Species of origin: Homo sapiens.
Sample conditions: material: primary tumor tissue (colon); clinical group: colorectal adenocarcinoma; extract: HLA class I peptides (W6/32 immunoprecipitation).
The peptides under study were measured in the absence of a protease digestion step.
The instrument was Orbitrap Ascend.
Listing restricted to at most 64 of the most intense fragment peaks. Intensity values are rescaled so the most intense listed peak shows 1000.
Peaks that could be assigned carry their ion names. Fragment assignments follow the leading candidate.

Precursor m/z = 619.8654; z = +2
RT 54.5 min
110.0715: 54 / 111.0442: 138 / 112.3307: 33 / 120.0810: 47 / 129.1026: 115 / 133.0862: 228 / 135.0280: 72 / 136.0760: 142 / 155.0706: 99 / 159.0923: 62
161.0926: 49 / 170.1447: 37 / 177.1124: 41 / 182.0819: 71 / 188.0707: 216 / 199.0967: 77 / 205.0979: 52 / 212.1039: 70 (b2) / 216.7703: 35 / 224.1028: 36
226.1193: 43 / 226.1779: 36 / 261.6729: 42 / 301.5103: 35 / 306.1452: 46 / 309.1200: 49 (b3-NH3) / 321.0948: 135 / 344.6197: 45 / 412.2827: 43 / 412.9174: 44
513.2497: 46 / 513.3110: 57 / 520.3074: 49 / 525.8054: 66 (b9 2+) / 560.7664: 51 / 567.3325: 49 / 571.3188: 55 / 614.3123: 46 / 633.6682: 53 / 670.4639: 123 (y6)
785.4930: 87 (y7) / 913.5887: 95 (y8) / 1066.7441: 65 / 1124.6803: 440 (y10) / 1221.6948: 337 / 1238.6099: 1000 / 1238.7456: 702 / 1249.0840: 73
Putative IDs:
1. NPNKDVRLLVA (very strong, 99%)
Modified residues: none
Calculated monoisotopic mass: 1237.7143 Da
Explained intensity: 17%
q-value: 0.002
Protein: Sister chromatid cohesion protein PDS5 homolog A (PDS5A, Q29RF7)
Species: Homo sapiens
Order taken from the database: V6-L9, V10-A11